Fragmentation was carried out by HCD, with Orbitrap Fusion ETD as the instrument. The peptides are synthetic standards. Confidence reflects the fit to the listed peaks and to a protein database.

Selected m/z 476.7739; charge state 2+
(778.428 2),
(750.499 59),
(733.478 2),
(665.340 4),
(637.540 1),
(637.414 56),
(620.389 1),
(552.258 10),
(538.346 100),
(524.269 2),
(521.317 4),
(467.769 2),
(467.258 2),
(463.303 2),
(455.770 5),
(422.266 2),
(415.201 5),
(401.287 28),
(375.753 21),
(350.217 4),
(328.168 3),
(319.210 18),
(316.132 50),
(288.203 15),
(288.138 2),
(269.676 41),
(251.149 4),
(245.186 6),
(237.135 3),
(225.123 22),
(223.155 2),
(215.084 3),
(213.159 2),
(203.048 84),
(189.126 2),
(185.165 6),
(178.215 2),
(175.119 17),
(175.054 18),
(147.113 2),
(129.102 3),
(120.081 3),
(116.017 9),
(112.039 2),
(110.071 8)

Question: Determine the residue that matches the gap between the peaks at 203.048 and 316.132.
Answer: The two peaks differ by 113.084; this matches leucine or isoleucine (L/I), residue mass 113.084.

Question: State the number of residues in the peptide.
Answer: Residues: 7.

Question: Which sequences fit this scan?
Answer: [Acetyl]-C[Carbamidomethyl]LVHILR
Conf.: good

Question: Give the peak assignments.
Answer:
175.119: y1
288.203: y2
401.287: y3
538.346: y4
269.676: y4²⁺
637.414: y5
319.210: y5²⁺
750.499: y6
375.753: y6²⁺
203.048: b1
316.132: b2
415.201: b3
552.258: b4
665.340: b5
778.428: b6
521.317: y4-NH3
620.389: y5-NH3
733.478: y6-NH3
175.054: a1
288.138: a2
467.769: precursor-H2O²⁺
185.165: int LV-CO
213.159: int LV
223.155: int HI-CO
237.135: int VH
251.149: int HI
350.217: int LVH
463.303: int LVHI
110.071: immonium H

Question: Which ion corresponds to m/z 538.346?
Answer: Peak m/z 538.346 -> y4: the last 4 residues (HILR), charge 1+.

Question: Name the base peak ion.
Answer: m/z 538.346 = y4; the last 4 residues (HILR), charge 1+.

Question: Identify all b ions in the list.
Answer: b1, b2, b3, b4, b5 and b6.

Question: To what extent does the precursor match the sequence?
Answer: Error in ppm: +0.9 (calculated m/z 476.7735).